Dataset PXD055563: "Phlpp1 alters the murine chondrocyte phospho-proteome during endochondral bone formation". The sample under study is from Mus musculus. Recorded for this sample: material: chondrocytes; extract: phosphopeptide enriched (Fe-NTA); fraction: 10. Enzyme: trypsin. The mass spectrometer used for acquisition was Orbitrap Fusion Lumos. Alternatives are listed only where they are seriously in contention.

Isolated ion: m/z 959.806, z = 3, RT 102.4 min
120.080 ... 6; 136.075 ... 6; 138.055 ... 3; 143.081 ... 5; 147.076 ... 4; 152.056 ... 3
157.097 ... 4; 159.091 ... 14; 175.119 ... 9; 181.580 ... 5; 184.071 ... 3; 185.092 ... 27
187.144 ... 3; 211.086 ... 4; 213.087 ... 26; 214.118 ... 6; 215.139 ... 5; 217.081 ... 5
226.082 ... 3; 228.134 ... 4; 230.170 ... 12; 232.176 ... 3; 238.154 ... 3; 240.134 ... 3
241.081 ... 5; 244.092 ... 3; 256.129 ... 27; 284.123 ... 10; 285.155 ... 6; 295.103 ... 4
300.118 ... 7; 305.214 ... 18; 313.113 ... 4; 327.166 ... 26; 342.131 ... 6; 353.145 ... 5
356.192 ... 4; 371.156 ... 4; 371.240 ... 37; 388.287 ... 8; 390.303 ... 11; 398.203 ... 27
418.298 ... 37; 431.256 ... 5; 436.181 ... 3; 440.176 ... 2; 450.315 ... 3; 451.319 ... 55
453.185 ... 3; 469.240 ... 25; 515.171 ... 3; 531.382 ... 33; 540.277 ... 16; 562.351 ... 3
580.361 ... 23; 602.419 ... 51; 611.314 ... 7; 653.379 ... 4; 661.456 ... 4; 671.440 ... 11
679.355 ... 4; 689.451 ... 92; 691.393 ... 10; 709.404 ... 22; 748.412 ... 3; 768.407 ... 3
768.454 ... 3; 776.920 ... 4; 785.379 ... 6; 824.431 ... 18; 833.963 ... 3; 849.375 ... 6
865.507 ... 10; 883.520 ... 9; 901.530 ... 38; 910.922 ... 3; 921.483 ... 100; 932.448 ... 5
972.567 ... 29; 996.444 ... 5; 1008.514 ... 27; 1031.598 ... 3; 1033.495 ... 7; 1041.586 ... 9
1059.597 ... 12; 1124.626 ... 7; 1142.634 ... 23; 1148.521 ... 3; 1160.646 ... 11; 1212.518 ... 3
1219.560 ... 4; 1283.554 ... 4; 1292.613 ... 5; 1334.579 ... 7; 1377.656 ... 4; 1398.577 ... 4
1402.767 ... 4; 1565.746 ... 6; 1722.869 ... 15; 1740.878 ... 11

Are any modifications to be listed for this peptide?
Affirmative: a TMTpro tag on the N-terminus, phosphorylation on S13 and a TMTpro tag on K20.

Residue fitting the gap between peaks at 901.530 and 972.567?
The residue mass of alanine (A) is 71.037, which matches the gap of 71.037.

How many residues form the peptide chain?
It contains 20 residues.

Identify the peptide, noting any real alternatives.
(+304.21)-LLASPDASTLENS(+79.97)WSPDEEK(+304.21)
Match probability: 0.95
Close rivals: n/a

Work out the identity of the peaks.
451.319 -> y1, 580.361 -> y2, 709.404 -> y3, 824.431 -> y4, 921.483 -> y5, 1008.514 -> y6, 418.298 -> b1, 531.382 -> b2, 602.419 -> b3, 689.451 -> b4, 901.530 -> b6, 972.567 -> b7, 1059.597 -> b8, 1160.646 -> b9, 1402.767 -> b11, 562.351 -> y2-H2O, 691.393 -> y3-H2O, 1377.656 -> y9-H3PO4, 671.440 -> b4-H2O, 883.520 -> b6-H2O, 1041.586 -> b8-H2O, 1142.634 -> b9-H2O, 390.303 -> a1, 661.456 -> a4, 1031.598 -> a8, 157.097 -> int(SP-CO), 185.092 -> int(SP), 187.144 -> int(TL-CO), 213.087 -> int(PD), 215.139 -> int(TL), 226.082 -> int(EN-H2O), 244.092 -> int(EN), 256.129 -> int(ASP), 284.123 -> int(PDA), 300.118 -> int(SPD), 342.131 -> int(PDE), 371.156 -> int(ASPD), 159.091 -> immonium W, 305.214 -> intact tag